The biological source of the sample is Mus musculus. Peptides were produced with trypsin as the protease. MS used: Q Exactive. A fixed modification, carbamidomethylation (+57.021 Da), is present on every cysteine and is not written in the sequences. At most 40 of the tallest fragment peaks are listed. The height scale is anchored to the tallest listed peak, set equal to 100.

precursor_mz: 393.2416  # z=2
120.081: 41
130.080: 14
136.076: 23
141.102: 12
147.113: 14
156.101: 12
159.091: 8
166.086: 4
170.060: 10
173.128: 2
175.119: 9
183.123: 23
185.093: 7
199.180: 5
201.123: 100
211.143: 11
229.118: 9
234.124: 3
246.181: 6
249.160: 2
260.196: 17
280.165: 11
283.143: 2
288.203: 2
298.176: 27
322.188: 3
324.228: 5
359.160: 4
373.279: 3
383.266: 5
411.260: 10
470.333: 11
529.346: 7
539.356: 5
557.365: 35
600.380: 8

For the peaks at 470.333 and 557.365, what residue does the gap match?
Observed difference: 87.032. Matching residue: serine (S). Residue mass: 87.032.

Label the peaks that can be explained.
[(147.113, "y1 +K"), (260.196, "y2 +L"), (373.279, "y3 +L"), (470.333, "y4 +P"), (557.365, "y5 +S"), (229.118, "b2 +DI"), (539.356, "y5-H2O"), (201.123, "a2"), (185.093, "SP internal"), (211.143, "PL internal"), (280.165, "ISP-H2O internal"), (298.176, "ISP internal"), (324.228, "PLL internal"), (411.260, "ISPL internal")]

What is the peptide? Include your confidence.
DISPLLK
Confidence in the match: 90%

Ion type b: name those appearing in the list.
b2.

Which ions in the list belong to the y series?
y1, y2, y3, y4 and y5.

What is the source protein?
Adenine phosphoribosyltransferase (Aprt, P08030), residues 28 to 34 (not unique: other genes encoding it, 10).

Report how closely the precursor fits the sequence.
Error -1.0 ppm vs. calculated m/z 393.2420.